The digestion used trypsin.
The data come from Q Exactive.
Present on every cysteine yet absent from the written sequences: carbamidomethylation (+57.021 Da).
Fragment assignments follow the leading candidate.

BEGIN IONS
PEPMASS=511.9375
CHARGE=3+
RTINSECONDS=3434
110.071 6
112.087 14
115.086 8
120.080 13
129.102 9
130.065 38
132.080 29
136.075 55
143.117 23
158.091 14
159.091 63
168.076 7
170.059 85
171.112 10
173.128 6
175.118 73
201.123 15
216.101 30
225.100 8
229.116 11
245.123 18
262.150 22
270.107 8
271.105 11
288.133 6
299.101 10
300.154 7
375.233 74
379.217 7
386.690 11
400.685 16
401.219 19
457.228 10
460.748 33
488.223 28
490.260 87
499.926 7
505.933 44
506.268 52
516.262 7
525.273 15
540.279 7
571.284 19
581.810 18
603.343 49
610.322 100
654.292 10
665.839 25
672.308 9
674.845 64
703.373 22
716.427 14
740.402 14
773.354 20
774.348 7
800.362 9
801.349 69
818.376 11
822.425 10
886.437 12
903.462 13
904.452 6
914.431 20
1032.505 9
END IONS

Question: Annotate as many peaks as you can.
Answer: 175.118 y1 | 262.150 y2 | 375.233 y3 | 490.260 y4 | 603.343 y5 | 716.427 y6 | 703.373 y12++ | 818.376 b7 | 245.123 y2-NH3 | 168.076 b2-H2O | 488.223 b4-NH3 | 672.308 b6-NH3 | 800.362 b7-H2O | 801.349 b7-NH3 | 400.685 b7-H2O++ | 914.431 b8-NH3 | 457.228 b8-H2O++ | 571.284 b10-H2O++ | 158.091 a2 | 505.933 p-H2O+++ | 173.128 internal LS-CO | 201.123 internal LS | 229.116 internal LD | 112.087 imm. R-NH3 | 136.075 imm. Y | 506.268 p-H2O+++ isotope

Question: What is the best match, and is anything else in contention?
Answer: QGYRPSELLDLSR (confident, 99%)

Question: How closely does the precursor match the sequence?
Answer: Error in ppm: -2.6 (calculated m/z 511.9388).

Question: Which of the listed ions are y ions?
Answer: y1, y2, y3, y4, y5, y6 and y12.